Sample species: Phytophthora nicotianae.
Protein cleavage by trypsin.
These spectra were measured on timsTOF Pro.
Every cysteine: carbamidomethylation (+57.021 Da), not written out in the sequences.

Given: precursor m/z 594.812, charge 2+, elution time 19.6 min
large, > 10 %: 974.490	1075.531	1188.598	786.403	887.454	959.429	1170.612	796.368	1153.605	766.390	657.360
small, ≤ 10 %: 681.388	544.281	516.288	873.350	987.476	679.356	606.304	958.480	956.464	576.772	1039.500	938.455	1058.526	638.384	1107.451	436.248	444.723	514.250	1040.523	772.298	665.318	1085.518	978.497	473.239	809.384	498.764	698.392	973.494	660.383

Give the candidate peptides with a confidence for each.
- LTSTELAYYK, 99%

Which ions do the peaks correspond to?
974.490 -> y8; 1075.531 -> y9; 786.403 -> y6; 887.454 -> y7; 657.360 -> y5; 544.281 -> y4; 956.464 -> y8-H2O; 514.250 -> b5-H2O; 473.239 -> y3